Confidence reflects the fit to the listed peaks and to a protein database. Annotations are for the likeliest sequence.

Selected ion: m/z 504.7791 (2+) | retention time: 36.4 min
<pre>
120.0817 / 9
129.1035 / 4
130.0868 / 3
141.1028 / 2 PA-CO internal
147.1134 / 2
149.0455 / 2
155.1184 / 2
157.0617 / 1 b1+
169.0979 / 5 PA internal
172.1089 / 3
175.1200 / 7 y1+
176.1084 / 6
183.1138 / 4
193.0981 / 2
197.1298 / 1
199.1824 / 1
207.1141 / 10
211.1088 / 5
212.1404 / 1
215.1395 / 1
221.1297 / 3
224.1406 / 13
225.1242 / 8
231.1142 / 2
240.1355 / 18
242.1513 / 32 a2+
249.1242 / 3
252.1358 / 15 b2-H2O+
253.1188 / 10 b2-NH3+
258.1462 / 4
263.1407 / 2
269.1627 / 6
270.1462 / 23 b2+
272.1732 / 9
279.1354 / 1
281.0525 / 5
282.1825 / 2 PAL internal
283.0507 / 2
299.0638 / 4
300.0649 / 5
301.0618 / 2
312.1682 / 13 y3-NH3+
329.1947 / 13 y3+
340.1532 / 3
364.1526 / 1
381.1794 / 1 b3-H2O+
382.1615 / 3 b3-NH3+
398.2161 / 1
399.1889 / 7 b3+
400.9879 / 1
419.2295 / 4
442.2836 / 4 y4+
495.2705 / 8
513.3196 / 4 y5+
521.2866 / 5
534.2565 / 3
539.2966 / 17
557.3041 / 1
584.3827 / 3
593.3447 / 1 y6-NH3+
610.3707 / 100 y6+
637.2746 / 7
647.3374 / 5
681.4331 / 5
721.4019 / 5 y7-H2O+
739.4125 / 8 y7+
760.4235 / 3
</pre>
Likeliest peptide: [Acetyl]-NLEPALPGR
Probability: 99%
Elemental formula: C44H73N13O14
Calculated monoisotopic mass: 1007.5400 Da
Share of listed intensity explained: 55%
Cleavages seen: 7 of 8
Source protein: Mortality factor 4-like protein 2 (MORF4L2, Q15014)
Residues: 50-58
Species: Homo sapiens
Precursor neutral mass: 1007.544 Da

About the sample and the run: The sample was taken from Homo sapiens. Proteins were subjected to digestion with trypsin. For these spectra the fragmentation method was HCD.